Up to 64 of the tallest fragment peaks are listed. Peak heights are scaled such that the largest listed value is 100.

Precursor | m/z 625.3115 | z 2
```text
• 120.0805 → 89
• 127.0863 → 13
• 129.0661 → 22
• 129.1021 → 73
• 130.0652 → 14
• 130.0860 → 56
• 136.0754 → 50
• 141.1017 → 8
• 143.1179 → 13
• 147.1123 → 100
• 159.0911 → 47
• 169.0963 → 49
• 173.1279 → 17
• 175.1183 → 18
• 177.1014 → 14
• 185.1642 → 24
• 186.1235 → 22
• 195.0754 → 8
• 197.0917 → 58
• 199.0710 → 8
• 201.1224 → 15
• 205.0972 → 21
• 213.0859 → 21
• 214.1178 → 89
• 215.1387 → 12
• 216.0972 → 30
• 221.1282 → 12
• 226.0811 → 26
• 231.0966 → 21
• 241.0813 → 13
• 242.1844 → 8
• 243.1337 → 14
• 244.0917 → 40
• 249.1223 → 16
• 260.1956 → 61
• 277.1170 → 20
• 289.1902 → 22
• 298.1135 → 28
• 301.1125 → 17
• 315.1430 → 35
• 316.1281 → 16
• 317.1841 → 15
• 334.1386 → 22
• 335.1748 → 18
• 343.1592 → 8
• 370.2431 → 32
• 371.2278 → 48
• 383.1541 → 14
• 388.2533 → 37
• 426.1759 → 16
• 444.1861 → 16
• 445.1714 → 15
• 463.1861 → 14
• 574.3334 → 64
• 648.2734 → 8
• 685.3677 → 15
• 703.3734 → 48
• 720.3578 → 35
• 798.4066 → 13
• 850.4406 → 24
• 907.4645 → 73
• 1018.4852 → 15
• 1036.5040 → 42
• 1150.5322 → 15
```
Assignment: VNEGFEWQLK (99%)
Modifications: none
Monoisotopic mass: 1248.6139 Da
Bond coverage: 8 of 9
Residues whose order the peaks leave open: V1-N2
Assigned peaks: 120.0805 -> immonium F, 129.1021 -> y(1)-H2O, 130.0860 -> y(1)-NH3, 147.1123 -> y(1), 159.0911 -> immonium W, 177.1014 -> int. GF-CO, 186.1235 -> a(2), 197.0917 -> b(2)-NH3, 205.0972 -> int. GF, 214.1178 -> b(2), 216.0972 -> int. NE-CO, 226.0811 -> int. NE-H2O, 242.1844 -> y(2)-H2O, 244.0917 -> int. NE, 249.1223 -> int. FE-CO, 260.1956 -> y(2), 277.1170 -> int. FE, 301.1125 -> int. NEG, 315.1430 -> int. WQ, 316.1281 -> int. EW, 334.1386 -> int. EGF, 343.1592 -> b(3), 370.2431 -> y(3)-H2O, 371.2278 -> y(3)-NH3, 383.1541 -> b(4)-NH3, 388.2533 -> y(3), 426.1759 -> int. EWQ-H2O, 444.1861 -> int. EWQ, 574.3334 -> y(4), 685.3677 -> y(5)-H2O, 703.3734 -> y(5), 850.4406 -> y(6), 907.4645 -> y(7), 1018.4852 -> y(8)-H2O, 1036.5040 -> y(8)

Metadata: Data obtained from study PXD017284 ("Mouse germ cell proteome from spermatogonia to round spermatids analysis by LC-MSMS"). Source organism: Mus musculus. Conditions of this sample: material: male germ cells; fraction: fraction 2. Digestion: trypsin. Instrument: Q Exactive HF, HCD.